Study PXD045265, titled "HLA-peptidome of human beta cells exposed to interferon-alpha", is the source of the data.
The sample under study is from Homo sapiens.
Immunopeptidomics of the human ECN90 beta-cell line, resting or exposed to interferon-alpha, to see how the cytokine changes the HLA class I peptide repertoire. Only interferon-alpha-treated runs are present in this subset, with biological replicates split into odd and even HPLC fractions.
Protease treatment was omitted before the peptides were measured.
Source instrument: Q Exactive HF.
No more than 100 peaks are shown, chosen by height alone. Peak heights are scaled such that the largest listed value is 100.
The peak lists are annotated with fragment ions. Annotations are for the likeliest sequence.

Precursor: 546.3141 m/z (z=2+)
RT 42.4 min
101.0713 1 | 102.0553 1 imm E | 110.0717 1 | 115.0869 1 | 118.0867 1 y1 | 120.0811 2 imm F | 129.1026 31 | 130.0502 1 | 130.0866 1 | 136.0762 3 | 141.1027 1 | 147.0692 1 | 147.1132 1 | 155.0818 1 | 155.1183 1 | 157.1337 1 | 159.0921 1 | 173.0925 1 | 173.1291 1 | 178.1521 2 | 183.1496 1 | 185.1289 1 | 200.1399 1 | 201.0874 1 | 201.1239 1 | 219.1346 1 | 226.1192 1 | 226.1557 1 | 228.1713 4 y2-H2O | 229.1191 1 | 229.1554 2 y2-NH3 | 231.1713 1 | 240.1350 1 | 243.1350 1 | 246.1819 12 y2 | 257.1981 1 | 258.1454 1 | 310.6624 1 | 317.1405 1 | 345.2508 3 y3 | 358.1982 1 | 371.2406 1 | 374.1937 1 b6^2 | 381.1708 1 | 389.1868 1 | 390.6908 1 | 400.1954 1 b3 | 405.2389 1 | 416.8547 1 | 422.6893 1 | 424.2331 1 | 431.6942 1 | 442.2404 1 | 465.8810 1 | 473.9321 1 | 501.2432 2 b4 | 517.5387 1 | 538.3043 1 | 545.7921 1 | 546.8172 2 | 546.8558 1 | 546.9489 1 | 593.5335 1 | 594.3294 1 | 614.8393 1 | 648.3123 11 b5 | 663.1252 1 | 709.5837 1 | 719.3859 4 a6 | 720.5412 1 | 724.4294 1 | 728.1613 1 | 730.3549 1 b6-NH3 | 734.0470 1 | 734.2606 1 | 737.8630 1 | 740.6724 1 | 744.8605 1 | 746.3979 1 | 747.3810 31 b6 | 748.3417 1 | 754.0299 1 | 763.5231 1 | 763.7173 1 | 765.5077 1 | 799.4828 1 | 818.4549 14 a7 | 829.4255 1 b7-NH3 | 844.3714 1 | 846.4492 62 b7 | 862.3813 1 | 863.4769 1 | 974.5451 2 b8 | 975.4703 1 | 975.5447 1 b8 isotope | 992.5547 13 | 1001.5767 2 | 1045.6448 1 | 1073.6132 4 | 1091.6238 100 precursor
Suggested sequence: RENTFVVKV
Certainty: 0.99
Other contenders: none close
Molecular formula: C49H82N14O14
Bonds covered: 6 of 8
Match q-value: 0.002
Protein: SH2B adapter protein 1 (SH2B1, Q9NRF2)
Position in protein: 340-348
Taxon: Homo sapiens
Order not shown by the fragments: R1-N3